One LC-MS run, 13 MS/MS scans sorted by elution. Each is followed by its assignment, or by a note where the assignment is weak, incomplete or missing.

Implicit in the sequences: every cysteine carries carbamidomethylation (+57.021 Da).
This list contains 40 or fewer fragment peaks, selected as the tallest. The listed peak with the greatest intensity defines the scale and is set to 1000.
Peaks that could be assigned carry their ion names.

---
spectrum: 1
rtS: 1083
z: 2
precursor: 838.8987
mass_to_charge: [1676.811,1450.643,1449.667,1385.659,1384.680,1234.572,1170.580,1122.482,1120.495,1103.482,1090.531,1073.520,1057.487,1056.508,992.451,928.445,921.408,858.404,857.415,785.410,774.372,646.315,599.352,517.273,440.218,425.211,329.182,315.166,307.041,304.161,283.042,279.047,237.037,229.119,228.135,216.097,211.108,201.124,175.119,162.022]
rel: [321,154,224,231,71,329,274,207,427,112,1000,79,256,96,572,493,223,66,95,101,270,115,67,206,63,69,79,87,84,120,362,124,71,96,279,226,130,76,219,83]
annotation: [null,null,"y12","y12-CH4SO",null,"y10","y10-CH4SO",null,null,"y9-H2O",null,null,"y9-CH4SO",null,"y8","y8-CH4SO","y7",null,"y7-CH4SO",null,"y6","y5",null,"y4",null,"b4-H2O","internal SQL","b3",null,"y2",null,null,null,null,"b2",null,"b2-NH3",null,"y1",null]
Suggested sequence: VQSQLQ[Deamidated]AM[Oxidation]QENVER 30%

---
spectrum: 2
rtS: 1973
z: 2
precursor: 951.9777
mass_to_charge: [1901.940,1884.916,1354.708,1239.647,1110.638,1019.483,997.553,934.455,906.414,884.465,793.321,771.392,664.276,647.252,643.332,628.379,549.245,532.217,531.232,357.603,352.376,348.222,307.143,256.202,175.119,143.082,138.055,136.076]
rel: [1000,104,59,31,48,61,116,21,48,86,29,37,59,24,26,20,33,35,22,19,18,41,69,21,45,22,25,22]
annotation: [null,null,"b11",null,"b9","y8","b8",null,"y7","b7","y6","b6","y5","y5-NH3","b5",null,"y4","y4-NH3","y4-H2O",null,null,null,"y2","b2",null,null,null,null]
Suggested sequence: K[Methyl]LEEEQIILEDQNCK 85%
Explained intensity: 36%; Backbone bonds with an ion: 9 of 14; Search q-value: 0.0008; Residues whose order the peaks leave open: K1-L2, Q12-N13, C14-K15

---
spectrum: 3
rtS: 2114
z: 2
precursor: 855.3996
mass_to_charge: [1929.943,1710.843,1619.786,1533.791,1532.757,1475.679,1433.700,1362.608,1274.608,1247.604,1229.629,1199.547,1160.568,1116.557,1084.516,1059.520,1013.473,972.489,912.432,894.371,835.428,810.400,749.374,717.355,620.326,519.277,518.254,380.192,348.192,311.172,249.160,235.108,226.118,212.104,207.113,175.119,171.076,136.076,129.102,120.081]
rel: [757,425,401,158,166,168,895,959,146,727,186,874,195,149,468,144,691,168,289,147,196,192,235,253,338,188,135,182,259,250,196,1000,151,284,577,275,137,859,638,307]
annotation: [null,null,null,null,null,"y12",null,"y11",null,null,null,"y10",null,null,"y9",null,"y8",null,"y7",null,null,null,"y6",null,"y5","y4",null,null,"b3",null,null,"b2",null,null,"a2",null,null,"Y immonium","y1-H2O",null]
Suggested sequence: YALYDATYETK[Formyl]ESK 85%
Explained intensity: 51%; Backbone bonds with an ion: 9 of 13; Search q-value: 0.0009; Residues whose order the peaks leave open: Y1-A2, K11-K14

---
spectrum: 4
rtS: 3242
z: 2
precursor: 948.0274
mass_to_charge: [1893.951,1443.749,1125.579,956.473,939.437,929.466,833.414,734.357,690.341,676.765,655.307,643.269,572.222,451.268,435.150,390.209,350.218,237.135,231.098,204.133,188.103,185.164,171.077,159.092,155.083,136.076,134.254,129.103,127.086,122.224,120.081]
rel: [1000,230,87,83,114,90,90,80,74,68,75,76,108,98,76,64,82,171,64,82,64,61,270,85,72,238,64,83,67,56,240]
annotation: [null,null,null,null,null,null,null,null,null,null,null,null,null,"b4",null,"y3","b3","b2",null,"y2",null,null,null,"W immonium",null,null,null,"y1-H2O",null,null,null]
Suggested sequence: VHLTPEEKTAVNALWGK via the M+2 peak 45% / VHLTPEEKTAVN[Deamidated]ALWGK via the M+1 peak 35%

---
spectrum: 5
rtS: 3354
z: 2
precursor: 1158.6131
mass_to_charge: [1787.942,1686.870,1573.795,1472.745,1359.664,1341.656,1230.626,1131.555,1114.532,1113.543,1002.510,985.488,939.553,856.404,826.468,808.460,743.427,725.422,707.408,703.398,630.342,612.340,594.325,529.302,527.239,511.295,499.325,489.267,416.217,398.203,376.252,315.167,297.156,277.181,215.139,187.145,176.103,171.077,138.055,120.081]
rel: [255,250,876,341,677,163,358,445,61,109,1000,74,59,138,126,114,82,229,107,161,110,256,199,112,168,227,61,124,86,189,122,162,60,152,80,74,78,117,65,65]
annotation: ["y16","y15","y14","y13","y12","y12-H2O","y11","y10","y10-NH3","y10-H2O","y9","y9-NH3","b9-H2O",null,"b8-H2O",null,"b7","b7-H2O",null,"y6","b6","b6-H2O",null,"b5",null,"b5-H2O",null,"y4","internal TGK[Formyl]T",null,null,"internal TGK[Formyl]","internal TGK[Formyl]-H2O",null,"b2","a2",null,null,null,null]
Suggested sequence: TLTGK[Formyl]TITLEVEPSDTIENVK 90%
Explained intensity: 81%; Backbone bonds with an ion: 11 of 20; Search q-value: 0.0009; Residues whose order the peaks leave open: T1-L2, T3-K5, P13-D15, T16-I17, E18-K21

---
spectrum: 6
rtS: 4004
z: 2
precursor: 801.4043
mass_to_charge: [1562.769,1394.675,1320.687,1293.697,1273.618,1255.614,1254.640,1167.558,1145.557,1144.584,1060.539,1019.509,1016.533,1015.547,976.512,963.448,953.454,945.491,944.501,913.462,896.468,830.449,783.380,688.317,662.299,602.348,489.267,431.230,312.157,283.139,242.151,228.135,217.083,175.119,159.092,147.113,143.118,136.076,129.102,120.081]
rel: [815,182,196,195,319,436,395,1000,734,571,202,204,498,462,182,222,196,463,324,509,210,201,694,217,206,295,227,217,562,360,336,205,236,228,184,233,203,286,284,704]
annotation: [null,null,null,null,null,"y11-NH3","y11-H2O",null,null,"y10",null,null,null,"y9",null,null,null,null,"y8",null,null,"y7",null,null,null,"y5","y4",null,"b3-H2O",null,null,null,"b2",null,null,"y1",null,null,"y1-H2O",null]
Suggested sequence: DTLQEANDILN[Deamidated]NLK 60% / DTLQEANDILNN[Deamidated]LK 40%

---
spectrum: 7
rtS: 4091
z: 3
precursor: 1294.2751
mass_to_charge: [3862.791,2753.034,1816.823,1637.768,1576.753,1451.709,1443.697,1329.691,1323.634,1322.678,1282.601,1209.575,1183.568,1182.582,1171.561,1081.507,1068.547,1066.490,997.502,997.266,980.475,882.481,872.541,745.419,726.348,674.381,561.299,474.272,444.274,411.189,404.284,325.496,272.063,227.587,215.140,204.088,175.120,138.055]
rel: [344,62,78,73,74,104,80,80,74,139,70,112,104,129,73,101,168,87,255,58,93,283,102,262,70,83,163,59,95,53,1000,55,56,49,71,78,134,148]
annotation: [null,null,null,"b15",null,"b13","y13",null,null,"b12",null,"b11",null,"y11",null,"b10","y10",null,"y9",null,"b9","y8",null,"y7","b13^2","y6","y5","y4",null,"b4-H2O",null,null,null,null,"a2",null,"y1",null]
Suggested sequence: EIGEATEHLTQLEADLTDVQDENFNAN[Deamidated]HALSGLER 90%
Explained intensity: 47%; Backbone bonds with an ion: 16 of 34; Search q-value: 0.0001; Residues whose order the peaks leave open: E1-L9, A14-D15, L16-E22, N23-F24, G32-E34

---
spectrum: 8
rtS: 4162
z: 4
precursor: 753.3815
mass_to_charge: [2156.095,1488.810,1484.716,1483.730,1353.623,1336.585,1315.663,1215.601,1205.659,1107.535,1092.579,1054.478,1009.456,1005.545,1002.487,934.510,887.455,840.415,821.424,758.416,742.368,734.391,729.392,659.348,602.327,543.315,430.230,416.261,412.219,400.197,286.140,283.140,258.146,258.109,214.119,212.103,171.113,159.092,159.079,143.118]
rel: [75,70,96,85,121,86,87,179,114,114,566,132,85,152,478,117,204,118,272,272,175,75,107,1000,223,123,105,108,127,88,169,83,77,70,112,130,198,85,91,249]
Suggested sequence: unknown

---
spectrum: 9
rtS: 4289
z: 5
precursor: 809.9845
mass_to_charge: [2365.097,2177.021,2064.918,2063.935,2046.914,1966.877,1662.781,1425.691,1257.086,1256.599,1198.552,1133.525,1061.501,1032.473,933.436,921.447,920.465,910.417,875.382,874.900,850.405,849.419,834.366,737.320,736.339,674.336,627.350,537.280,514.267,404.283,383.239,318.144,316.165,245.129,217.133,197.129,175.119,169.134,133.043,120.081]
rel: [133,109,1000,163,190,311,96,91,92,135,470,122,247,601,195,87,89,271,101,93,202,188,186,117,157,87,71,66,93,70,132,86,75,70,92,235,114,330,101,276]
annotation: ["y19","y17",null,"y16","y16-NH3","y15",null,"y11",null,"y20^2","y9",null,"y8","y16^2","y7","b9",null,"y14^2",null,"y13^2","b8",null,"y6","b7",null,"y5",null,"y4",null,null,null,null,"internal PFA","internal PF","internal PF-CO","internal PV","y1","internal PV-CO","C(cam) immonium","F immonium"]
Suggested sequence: AHN[Deamidated]QDLGLAGSCLPVFSTLPFAYCNIHQVCHYAQR 45% / AHNQ[Deamidated]DLGLAGSCLPVFSTLPFAYCNIHQVCHYAQR 35%

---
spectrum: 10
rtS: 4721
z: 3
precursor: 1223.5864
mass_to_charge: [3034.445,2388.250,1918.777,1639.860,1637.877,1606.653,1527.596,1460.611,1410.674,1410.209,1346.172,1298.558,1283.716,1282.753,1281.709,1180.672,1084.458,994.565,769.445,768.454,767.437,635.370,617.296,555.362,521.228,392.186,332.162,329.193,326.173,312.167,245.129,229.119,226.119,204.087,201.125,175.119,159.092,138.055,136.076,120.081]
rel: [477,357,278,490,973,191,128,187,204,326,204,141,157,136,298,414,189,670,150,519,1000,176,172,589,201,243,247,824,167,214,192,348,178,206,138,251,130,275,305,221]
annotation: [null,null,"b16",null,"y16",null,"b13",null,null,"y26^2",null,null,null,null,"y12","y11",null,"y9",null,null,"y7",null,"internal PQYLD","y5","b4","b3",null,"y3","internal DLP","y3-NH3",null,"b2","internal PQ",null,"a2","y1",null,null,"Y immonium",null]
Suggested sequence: VEYELSEEGDEPQYLDLPSTATSVNIPDLLPGR with a sodium ion in place of a proton (+21.982 Da) (unlocalised) 40%

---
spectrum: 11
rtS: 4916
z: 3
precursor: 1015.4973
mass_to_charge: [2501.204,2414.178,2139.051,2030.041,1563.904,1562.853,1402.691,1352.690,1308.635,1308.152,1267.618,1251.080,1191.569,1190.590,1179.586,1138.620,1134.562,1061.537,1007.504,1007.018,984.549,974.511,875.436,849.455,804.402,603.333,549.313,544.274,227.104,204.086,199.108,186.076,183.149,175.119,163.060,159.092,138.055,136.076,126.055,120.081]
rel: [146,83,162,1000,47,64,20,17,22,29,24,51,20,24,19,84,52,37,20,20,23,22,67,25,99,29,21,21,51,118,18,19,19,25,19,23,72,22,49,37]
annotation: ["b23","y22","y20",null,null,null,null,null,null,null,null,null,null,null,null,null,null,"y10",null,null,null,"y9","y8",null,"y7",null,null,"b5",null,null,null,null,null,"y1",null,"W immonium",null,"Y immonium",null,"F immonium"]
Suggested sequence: GFPEISFQPSSAVVVTWESVAPYQGPSR with a sodium ion in place of a proton (+21.982 Da); the site is not settled 40%

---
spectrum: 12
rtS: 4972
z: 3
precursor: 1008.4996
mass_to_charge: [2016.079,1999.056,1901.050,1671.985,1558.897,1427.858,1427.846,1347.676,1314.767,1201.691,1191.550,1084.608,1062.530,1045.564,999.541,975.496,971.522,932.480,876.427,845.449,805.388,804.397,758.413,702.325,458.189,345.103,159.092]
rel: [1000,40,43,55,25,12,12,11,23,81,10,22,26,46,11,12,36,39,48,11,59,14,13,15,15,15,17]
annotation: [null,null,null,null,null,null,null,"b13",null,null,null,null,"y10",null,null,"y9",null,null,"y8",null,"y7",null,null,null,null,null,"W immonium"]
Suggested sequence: GFPEISFQPSSAVVVTWESVAPYQ[Deamidated]GPSR 50%

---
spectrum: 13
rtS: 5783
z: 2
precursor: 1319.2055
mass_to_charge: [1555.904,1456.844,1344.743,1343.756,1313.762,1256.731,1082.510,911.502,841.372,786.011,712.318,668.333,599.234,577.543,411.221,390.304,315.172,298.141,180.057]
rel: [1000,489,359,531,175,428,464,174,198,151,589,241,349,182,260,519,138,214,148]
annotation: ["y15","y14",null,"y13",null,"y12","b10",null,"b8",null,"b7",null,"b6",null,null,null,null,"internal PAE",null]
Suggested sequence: N[Deamidated]ADPAELEQIVLSPAFILAAESLPK 85%
Explained intensity: 64%; Backbone bonds with an ion: 7 of 24; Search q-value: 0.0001; Residues whose order the peaks leave open: N1-E6, Q9-I10, P14-K25

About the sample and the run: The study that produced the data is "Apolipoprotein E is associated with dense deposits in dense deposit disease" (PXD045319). The sample originates from Homo sapiens. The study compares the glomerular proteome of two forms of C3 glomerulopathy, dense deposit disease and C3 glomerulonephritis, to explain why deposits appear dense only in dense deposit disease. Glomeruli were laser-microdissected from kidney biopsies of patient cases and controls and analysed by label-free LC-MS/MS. Recorded for this sample: material: laser-microdissected glomeruli (FFPE kidney biopsy). Protein cleavage by trypsin.